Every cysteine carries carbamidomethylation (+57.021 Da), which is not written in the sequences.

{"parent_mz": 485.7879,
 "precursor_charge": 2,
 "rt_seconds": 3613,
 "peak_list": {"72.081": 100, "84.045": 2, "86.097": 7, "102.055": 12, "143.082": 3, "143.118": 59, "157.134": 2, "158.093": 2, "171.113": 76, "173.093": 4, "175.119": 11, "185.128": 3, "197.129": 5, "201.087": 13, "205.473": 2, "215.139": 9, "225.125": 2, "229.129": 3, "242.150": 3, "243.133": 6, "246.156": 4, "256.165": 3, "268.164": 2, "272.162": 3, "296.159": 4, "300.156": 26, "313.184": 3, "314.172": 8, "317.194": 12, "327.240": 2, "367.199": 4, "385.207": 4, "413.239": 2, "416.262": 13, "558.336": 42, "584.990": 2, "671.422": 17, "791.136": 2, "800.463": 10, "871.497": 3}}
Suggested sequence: VAELAAVAAR
Confidence: 0.99
Competing matches: none found
Modified residues: none | Matched intensity: 96% | Species: Chlamydomonas reinhardtii
What each peak is: {"175.119": "y(1)", "246.156": "y(2)", "317.194": "y(3)", "416.262": "y(4)", "558.336": "y(6)", "671.422": "y(7)", "800.463": "y(8)", "871.497": "y(9)", "171.113": "b(2)", "300.156": "b(3)", "413.239": "b(4)", "158.093": "y(1)-NH3", "229.129": "y(2)-NH3", "143.118": "a(2)", "272.162": "a(3)", "143.082": "AA internal", "157.134": "LA-CO internal", "173.093": "AE-CO internal", "185.128": "LA internal", "201.087": "AE internal", "215.139": "EL-CO internal", "225.125": "EL-H2O internal", "242.150": "AAV internal", "243.133": "EL internal", "256.165": "LAA internal", "296.159": "AEL-H2O internal", "314.172": "AEL internal", "385.207": "AELA internal", "72.081": "imm. V", "84.045": "imm. E-H2O", "86.097": "imm. L/I", "102.055": "imm. E"}

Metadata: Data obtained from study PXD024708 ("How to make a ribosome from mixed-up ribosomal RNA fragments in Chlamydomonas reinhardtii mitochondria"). The specimen is from Chlamydomonas reinhardtii. The protease here was trypsin. Spectra were acquired on Q Exactive.